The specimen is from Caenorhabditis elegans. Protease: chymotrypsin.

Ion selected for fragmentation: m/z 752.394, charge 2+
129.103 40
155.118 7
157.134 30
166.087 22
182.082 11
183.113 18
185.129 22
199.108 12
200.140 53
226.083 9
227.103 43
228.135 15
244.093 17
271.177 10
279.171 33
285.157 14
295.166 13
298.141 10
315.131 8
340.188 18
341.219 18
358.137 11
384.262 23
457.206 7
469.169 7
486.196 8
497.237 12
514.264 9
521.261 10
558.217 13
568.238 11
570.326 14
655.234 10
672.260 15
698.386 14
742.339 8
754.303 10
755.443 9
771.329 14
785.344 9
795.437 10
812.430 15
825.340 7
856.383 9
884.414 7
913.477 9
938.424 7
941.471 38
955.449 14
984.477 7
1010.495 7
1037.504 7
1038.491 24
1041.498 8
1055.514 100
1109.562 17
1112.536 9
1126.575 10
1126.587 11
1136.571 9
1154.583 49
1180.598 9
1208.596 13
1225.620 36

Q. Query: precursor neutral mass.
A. 1502.773 Da, where the mass equals 2 times (m/z − 1.00728).

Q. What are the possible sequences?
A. AKAIGEQNENVAIF, high

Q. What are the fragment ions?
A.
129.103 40 n/a
155.118 7 n/a
157.134 30 internal AI-CO
166.087 22 y1
182.082 11 n/a
183.113 18 b2-NH3
185.129 22 internal AI
199.108 12 n/a
200.140 53 b2
226.083 9 internal NE-H2O
227.103 43 n/a
228.135 15 n/a
244.093 17 internal NE
271.177 10 b3
279.171 33 y2
285.157 14 internal NVA
295.166 13 n/a
298.141 10 n/a
315.131 8 internal GEQ
340.188 18 n/a
341.219 18 n/a
358.137 11 internal NEN
384.262 23 b4
457.206 7 internal NENV
469.169 7 n/a
486.196 8 internal QNEN
497.237 12 n/a
514.264 9 n/a
521.261 10 n/a
558.217 13 n/a
568.238 11 n/a
570.326 14 b6
655.234 10 n/a
672.260 15 n/a
698.386 14 b7
742.339 8 n/a
754.303 10 n/a
755.443 9 n/a
771.329 14 n/a
785.344 9 n/a
795.437 10 n/a
812.430 15 b8
825.340 7 n/a
856.383 9 n/a
884.414 7 n/a
913.477 9 a9
938.424 7 n/a
941.471 38 b9
955.449 14 n/a
984.477 7 n/a
1010.495 7 n/a
1037.504 7 b10-H2O
1038.491 24 b10-NH3
1041.498 8 n/a
1055.514 100 b10
1109.562 17 n/a
1112.536 9 n/a
1126.575 10 n/a
1126.587 11 a11
1136.571 9 b11-H2O
1154.583 49 b11
1180.598 9 n/a
1208.596 13 b12-NH3
1225.620 36 b12

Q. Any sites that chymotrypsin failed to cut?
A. No site was missed.

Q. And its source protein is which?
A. Coiled-coil domain-containing protein 51 (CELE_ZC477.3, H2KZ70), residues 198 to 211.

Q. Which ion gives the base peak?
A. m/z: 1055.514 | Ion: b10 | Description: the first 10 residues (AKAIGEQNEN), charge 1+